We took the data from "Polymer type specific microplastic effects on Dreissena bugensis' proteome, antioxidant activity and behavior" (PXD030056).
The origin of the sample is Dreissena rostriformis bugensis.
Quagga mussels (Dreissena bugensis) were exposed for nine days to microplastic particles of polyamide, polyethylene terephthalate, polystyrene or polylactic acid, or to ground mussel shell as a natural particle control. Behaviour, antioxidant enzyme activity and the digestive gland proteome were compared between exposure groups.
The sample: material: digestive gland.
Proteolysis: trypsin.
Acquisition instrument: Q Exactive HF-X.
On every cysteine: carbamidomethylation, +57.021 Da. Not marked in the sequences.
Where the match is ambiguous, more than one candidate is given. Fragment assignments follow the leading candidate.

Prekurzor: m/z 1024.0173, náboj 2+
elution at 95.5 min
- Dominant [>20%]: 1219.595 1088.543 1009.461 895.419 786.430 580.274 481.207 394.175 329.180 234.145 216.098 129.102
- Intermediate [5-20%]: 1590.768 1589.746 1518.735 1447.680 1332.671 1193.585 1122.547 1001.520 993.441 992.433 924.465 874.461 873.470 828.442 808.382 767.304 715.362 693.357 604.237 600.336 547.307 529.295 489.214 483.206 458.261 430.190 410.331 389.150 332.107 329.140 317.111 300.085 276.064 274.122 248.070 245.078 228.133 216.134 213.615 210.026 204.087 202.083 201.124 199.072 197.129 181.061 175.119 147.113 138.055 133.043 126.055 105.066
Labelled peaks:
175.119,y1+
547.307,y4+
786.430,y7+
873.470,y8+
1001.520,y9+
1088.543,y10+
1219.595,y11+
1332.671,y12+
1447.680,y13+
1518.735,y14+
1589.746,y15+
201.124,b2+
458.261,b4+
529.295,b5+
600.336,b6+
715.362,b7+
828.442,b8+
274.122,int(AAM)
329.180,int(KEA)
Peptide: SLKEAADIMSQSPAAMQIR
Est. probability: 0.99
Molecular formula: C85H147N25O29S2
Explained intensity: 26%
Bond coverage: 12 of 18
Precursor neutral mass: 2046.020 Da
Residues the ladder does not order: S1-L2, K3-E4, P13-A15, M16-I18